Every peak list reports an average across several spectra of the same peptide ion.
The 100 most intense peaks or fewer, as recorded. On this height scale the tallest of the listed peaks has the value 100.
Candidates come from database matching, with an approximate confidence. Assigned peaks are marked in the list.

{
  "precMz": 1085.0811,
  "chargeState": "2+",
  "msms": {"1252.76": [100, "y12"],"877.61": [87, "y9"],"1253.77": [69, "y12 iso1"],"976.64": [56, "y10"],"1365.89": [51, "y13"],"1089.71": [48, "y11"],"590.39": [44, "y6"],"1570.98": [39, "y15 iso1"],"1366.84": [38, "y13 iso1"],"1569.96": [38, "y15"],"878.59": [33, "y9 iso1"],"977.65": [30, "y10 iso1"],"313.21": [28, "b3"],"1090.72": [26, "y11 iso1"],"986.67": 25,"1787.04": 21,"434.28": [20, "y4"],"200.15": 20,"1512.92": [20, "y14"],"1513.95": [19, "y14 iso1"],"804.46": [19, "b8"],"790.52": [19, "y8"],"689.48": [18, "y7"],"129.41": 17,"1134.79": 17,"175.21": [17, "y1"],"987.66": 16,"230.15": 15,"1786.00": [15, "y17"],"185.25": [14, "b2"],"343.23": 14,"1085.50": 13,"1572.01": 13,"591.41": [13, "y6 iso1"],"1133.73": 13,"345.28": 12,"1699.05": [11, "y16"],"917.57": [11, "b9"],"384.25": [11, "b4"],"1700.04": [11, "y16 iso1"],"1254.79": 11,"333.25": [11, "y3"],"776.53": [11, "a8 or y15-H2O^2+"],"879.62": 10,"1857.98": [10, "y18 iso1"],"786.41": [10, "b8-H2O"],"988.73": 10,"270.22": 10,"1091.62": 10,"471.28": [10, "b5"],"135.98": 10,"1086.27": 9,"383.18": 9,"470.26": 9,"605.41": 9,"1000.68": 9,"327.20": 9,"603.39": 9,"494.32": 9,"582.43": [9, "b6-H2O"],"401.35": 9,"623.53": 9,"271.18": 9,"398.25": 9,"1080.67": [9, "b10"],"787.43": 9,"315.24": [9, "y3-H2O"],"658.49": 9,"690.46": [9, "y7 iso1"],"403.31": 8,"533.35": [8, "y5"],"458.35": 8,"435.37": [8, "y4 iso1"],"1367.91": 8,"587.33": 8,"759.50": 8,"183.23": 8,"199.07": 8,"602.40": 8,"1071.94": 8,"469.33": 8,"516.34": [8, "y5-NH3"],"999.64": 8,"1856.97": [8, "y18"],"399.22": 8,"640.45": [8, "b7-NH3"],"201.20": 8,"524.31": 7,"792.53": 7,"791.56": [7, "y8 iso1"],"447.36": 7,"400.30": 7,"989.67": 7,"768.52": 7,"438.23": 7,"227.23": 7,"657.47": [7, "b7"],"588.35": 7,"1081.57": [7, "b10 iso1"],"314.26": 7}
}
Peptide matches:
1) IAQASEGFIYLVSTVGVTGTR, 99%
Modifications: none | Elemental formula: C97H157N25O31 | Calculated mass: 2168.1477 Da

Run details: Material from Zea mays was analysed. The technique used to fragment the peptides was HCD. Fragment tolerance: 0.5 m/z.